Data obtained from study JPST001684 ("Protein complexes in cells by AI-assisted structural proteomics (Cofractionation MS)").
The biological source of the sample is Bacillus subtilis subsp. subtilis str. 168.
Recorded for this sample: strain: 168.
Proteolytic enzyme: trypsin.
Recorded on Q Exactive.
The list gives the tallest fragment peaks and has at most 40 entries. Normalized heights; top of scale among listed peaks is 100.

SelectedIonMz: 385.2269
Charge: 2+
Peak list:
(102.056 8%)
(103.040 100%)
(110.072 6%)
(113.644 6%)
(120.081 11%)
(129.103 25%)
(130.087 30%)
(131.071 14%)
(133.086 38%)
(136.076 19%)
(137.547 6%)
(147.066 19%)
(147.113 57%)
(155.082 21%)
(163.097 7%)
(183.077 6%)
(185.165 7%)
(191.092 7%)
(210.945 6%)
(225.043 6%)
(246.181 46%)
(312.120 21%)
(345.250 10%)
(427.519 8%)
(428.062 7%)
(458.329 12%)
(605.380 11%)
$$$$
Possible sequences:
1) [Gln->pyro-Glu]-QAELVVK (confident)
Molecular formula: C35H60N8O11
Share of listed intensity explained: 46%
Bond coverage: 5 of 6
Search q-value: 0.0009
Ions assigned: 147.113 -> y1, 246.181 -> y2, 345.250 -> y3, 458.329 -> y4, 183.077 -> b2, 312.120 -> b3, 129.103 -> y1-H2O, 130.087 -> y1-NH3, 155.082 -> a2, 102.056 -> immonium E